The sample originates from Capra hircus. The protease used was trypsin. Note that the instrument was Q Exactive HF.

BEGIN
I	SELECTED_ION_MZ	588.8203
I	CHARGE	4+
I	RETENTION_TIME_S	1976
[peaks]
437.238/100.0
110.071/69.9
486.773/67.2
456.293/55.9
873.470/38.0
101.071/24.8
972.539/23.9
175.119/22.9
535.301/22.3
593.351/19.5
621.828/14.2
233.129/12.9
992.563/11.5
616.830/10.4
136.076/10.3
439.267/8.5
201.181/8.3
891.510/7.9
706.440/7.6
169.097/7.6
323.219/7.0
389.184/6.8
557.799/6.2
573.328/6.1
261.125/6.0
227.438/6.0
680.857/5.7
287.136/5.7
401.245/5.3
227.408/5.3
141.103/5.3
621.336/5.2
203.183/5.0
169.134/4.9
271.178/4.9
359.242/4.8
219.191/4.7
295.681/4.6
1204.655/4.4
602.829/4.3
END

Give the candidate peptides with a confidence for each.
[+304.2054]-REPADVPYQTGQLHPAIR (secure, 99%)

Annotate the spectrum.
m/z 101.071: immonium Q
m/z 110.071: immonium H
m/z 136.076: immonium Y
m/z 141.103: internal PA-CO
m/z 169.097: internal PA
m/z 175.119: y1
m/z 233.129: internal PY-CO
m/z 261.125: internal PY
m/z 271.178: y2-NH3
m/z 287.136: internal QTG
m/z 295.681: b2^2+
m/z 359.242: y3
m/z 389.184: internal PYQ
m/z 437.238: b5^2+
m/z 439.267: y4-NH3
m/z 456.293: y4
m/z 486.773: b6^2+
m/z 535.301: b7^2+
m/z 573.328: b2-NH3
m/z 593.351: y5
m/z 616.830: b8^2+
m/z 680.857: b9^2+
m/z 706.440: y6
m/z 873.470: b5
m/z 891.510: y8
m/z 972.539: b6
m/z 992.563: y9

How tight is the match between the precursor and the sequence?
Using the theoretical m/z of 588.8236, one obtains an error of -5.6 ppm.

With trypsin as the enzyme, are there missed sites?
Missed cleavage count: 1; located after R1.